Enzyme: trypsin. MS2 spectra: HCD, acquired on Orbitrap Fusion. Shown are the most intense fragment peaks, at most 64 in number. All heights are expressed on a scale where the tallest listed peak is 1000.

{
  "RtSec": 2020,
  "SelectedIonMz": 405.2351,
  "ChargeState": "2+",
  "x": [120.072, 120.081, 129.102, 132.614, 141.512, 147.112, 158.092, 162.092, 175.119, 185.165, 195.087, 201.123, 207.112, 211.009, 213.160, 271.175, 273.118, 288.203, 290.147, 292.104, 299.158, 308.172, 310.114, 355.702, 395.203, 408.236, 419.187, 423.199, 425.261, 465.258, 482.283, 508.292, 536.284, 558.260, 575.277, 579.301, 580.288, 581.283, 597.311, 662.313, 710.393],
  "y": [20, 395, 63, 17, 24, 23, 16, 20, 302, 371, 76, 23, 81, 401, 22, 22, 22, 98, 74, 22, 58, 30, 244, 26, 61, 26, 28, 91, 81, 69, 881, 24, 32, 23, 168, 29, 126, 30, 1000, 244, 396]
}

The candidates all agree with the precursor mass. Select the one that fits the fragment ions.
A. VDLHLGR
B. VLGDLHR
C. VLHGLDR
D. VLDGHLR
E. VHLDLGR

Choice D, VLDGHLR. The number of matched b and y ions is 4 for A, 7 for B, 7 for C, 9 for D and 3 for E.

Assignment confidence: very strong
Interpreted peaks:
mz,ion
158.09,y1-NH3
175.12,y1
185.17,a2
195.09,int GH
213.16,b2
271.18,y2-NH3
288.20,y2
299.16,y5²⁺
308.17,int GHL
310.11,int DGH
355.70,y6²⁺
408.24,y3-NH3
423.20,int LDGH
425.26,y3
465.26,y4-NH3
482.28,y4
579.30,y5-H2O
580.29,y5-NH3
597.31,y5
710.39,y6